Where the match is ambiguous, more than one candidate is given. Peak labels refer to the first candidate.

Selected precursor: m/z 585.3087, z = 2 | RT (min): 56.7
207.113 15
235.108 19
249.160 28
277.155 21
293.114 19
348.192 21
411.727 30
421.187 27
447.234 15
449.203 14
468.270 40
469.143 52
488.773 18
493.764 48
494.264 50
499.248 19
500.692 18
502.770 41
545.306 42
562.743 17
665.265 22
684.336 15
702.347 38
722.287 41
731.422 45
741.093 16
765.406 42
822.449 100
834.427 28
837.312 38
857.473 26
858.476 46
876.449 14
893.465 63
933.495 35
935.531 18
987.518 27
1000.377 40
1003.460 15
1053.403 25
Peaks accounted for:
y8	893.465
b2	277.155
b4	449.203
a2	249.160
Best match: LYGDLEAILY
Match confidence: toss-up
Measured neutral mass: 1168.603 Da

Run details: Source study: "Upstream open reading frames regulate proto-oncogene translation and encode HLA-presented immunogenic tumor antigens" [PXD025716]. The biological source of the sample is Homo sapiens. Sample details: material: CD34-enriched hematopoietic progenitor cells from mobilized blood; clinical group: benign (no hematological malignancy); extract: HLA class I peptides (W6/32 immunoaffinity); method: nano-LC-MS/MS, Orbitrap Fusion Lumos, CID, positive. A protease was not used on the sample before the peptides were measured. Fragmentation was done with CID.